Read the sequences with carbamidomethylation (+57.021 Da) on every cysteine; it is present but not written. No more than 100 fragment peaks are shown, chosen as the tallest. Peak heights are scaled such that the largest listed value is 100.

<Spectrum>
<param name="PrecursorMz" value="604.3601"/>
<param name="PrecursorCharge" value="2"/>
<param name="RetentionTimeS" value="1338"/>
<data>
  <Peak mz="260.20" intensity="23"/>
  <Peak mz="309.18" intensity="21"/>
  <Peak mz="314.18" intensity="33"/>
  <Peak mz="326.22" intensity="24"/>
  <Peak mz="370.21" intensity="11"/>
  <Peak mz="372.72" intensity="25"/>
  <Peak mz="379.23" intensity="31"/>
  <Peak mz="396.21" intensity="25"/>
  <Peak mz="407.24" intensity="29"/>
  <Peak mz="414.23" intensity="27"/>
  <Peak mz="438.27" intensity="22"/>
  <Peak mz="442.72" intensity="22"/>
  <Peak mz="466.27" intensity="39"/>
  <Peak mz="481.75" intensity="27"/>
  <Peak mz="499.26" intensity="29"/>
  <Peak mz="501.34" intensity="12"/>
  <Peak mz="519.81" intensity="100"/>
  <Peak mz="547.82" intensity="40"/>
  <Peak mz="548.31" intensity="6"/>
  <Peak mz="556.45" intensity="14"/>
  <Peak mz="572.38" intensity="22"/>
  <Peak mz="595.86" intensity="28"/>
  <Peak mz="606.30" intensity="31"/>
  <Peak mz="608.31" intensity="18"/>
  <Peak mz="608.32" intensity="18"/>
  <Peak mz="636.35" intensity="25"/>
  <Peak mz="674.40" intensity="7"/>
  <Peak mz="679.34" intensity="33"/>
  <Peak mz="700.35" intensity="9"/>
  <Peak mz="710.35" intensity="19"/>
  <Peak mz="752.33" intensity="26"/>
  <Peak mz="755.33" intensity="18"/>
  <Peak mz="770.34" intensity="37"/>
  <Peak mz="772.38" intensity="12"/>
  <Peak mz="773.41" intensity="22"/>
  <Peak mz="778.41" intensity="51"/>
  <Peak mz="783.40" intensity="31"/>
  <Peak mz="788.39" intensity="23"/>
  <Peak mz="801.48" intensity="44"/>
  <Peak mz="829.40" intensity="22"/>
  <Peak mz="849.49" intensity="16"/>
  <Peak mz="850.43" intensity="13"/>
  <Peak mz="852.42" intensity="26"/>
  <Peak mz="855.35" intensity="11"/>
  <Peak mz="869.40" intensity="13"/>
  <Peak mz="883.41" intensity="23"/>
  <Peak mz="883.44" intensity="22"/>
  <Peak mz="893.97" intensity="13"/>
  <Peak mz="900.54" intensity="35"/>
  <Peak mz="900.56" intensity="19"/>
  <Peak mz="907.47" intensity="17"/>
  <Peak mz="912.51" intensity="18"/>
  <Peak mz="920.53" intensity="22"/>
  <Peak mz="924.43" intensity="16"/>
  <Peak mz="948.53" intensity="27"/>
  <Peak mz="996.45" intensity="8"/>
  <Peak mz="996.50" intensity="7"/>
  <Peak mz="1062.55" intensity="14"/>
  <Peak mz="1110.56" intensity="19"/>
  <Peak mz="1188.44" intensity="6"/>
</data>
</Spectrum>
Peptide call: IGHVQTAAAVLK, probability 0.99
Modified residues: none
Formula: C54H94N16O15
Monoisotopic mass: 1206.7085 Da
Error: -2.3 ppm
Bonds covered: 7 of 11
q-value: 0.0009
Protein: Aldehyde dehydrogenase (CCNA_00424, A0A0H3C6U9)
Residues: 108-119
Organism: Caulobacter vibrioides
Precursor neutral mass: 1206.706 Da
Cleavage: one end was not made by the enzyme
Stretches of unproven order: G2-H3, Q5-T6, A9-V10, L11-K12
Annotation:
778.41,b8
801.48,y8
547.82,y11++
407.24,b4
595.86,p-NH3++
948.53,b10
636.35,b6
260.20,y2
572.38,y6
920.53,a10
900.56,y9
501.34,y5

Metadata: Sample organism: Caulobacter vibrioides NA1000. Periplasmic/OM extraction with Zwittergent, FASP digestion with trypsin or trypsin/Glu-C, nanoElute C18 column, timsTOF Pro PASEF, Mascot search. Experimental condition: strain: NA1000; medium: PYE. For digestion, trypsin was used. Measurements were performed with timsTOF Pro as the instrument.